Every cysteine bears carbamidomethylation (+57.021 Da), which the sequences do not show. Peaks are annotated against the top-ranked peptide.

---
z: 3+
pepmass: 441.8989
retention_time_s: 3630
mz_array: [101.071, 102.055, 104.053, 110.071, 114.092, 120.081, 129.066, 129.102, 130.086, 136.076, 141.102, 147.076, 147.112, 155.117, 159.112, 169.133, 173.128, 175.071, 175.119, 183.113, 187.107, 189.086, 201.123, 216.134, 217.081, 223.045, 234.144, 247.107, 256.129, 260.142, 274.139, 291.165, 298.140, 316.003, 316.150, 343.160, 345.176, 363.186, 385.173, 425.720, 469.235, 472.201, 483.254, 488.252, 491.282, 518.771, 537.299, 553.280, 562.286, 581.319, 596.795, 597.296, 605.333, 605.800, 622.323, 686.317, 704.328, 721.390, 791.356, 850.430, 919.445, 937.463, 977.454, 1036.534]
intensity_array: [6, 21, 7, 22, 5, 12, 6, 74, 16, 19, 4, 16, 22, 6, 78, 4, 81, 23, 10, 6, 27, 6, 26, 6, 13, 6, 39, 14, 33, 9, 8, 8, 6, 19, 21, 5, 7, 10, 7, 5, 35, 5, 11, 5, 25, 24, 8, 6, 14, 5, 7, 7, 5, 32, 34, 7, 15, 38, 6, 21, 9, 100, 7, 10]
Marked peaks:
147.11	y1+ +K
234.14	y2+ +S
363.19	y3+ +E
491.28	y4+ +K
622.32	y5+ +M
721.39	y6+ +V
850.43	y7+ +E
425.72	y7++
937.46	y8+ +S
469.24	y8++
1036.53	y9+ +V
518.77	y9++
562.29	y10++ +S
605.80	y11++ +S
201.12	b2+ +IS
129.10	y1-H2O+
130.09	y1-NH3+
216.13	y2-H2O+
345.18	y3-H2O+
919.45	y8-H2O+
553.28	y10-H2O++
596.80	y11-H2O++
183.11	b2-H2O+
173.13	a2+
147.08	internal SS-CO
159.11	internal SV-CO
175.07	internal SS
187.11	internal SV
189.09	internal SE-CO
217.08	internal SE
256.13	internal SSV-H2O
260.14	internal MK
274.14	internal SSV
298.14	internal VSE-H2O
316.15	internal VSE
488.25	internal EVMK
102.06	E immonium
104.05	M immonium
597.30	y11-H2O++ isotope
Suggested sequence: ISSVSEVMKESK
Confidence: secure
Lower-ranked matches: -
Mods: none | Elemental formula: C55H98N14O21S | Calculated monoisotopic mass: 1322.6752 Da | Error: -0.2 ppm | Share of listed intensity explained: 81% | Cleavages seen: 11 of 11 | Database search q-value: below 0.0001 | Protein match: MICOS complex subunit MIC60 (IMMT, Q16891) | Location: 111-122 | Protein's organism: Homo sapiens | Observed mass: 1322.675 Da

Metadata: Species listed for the study: Homo sapiens and Mus musculus. Proteins were cut into peptides with trypsin. Instrument used: Q Exactive.